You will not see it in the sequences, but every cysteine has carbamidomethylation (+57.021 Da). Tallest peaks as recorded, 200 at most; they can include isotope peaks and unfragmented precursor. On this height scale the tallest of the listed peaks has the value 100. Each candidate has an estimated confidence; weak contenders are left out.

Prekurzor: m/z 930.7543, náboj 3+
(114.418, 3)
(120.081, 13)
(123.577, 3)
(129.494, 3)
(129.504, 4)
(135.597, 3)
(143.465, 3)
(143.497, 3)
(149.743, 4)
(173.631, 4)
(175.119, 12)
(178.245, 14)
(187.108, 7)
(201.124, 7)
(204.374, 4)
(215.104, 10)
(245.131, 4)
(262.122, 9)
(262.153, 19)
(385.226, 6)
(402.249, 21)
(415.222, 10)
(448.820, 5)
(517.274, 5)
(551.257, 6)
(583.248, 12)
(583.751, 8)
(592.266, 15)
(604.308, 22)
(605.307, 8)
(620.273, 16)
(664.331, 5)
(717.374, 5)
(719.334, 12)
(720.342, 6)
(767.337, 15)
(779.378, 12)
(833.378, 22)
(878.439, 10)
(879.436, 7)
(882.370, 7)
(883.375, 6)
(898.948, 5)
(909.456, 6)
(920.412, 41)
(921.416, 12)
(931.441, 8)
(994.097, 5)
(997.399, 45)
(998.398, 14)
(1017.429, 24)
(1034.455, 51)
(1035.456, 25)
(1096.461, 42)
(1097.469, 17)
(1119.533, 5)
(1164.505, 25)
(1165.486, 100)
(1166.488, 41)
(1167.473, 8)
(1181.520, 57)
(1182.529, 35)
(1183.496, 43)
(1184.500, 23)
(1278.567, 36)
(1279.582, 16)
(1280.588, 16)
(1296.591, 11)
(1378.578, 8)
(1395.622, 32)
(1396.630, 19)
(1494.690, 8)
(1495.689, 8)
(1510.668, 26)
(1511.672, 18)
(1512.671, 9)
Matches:
1. (-17.03)-QLEEHFDDVSIVDVFNSNDSDNLR [high]
PTMs: cyclisation to pyroglutamate on the N-terminus; Theoretical neutral mass: 2789.2416 Da; Precursor error: -0.2 ppm; Explained intensity: 79%; From protein: Glycogenin-1 (gyg-1, H2KYQ5); Location: 49-72; Neutral mass: 2789.241 Da
Fragment annotation:
y1: 175.119
y3: 402.249
y4: 517.274
y5: 604.308
y6: 719.334
y7: 833.378
y8: 920.412
y9: 1034.455
y10: 1181.520
y11: 1280.588
y13: 1494.690
b5: 620.273
b6: 767.337
b7: 882.370
b8: 997.399
b9: 1096.461
b10: 1183.496
b11: 1296.591
b13: 1510.668
y3-NH3: 385.226
y9-NH3: 1017.429
y10-NH3: 1164.505
y12-NH3: 1378.578
b10-H2O: 1165.486
b10-H2O^2+: 583.248
b11-H2O: 1278.567
int. VS: 187.108
int. SI: 201.124
int. DV: 215.104
int. DVSI: 415.222
F immonium: 120.081
b10-H2O^2+ 13C: 583.751
y5 13C: 605.307
y6 13C: 720.342
b7 13C: 883.375
y8 13C: 921.416
b8 13C: 998.398
y9 13C: 1035.456
b9 13C: 1097.469
b10-H2O 13C: 1166.488
y10 13C: 1182.529
b10 13C: 1184.500
y13 13C: 1495.689
b13 13C: 1511.672
b13 13C2: 1512.671

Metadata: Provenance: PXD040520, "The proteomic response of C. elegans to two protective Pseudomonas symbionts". Species of origin: Caenorhabditis elegans. The protein sample was treated with trypsin for digestion. Tandem mass spectra were obtained on Orbitrap Fusion Lumos by means of HCD fragmentation.